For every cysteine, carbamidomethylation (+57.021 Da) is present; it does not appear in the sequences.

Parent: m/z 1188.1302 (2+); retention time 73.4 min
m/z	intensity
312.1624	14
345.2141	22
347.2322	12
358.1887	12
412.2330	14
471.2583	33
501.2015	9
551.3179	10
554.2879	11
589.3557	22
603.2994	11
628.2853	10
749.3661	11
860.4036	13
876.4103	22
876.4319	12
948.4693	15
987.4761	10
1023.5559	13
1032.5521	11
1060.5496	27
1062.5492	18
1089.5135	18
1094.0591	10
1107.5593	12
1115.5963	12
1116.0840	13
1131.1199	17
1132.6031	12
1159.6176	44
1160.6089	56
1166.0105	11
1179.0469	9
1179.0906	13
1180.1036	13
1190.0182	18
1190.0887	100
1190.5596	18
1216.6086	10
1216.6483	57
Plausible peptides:
  DKGGINYQALVPQTSLDLDTVK (weak, 60%)
  something unlisted (weak, 40%)
Peak identities: y3 at 347.2322, y11 at 1216.6483, b5 at 471.2583, b8 at 876.4319, b10 at 1060.5496, b11 at 1159.6176, a10 at 1032.5521

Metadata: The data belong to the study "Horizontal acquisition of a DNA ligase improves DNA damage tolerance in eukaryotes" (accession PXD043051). Taxon: Adineta vaga. Experimental condition: material: whole animal soluble protein extract. Proteolytic enzyme: trypsin. The peptides were measured on timsTOF Pro.